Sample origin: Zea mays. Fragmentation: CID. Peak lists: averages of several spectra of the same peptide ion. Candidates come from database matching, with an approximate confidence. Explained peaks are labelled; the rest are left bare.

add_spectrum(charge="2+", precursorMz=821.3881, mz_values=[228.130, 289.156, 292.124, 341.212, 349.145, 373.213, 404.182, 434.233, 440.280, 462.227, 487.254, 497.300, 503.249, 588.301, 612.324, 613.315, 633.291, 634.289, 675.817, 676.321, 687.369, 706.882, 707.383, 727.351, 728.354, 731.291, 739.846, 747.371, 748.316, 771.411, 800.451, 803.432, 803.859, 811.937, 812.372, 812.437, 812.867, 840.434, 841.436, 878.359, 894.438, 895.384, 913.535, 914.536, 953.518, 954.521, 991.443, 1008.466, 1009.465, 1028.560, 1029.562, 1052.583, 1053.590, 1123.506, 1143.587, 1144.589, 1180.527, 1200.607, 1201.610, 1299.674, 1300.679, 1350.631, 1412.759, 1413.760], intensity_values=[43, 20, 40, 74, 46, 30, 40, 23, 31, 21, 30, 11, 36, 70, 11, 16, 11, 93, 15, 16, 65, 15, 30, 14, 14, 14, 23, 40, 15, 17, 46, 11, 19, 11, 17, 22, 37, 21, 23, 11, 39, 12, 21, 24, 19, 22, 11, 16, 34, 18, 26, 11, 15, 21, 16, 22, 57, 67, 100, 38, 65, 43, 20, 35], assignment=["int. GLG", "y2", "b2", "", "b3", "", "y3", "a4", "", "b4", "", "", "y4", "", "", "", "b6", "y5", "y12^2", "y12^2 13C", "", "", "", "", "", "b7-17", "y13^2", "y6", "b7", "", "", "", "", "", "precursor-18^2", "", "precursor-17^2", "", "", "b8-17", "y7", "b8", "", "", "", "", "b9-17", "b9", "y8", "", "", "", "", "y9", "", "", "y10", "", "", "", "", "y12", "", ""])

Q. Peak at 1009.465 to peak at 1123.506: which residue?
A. The gap amounts to 114.041; the matching residue is asparagine (N) at residue mass 114.043.

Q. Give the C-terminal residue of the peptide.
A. Arginine [R].

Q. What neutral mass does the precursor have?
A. Take the m/z, subtract 1.00728, multiply what remains by 2, and you get 1640.762 Da.

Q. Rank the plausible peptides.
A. YQGLGNDFIMVDNR [99%]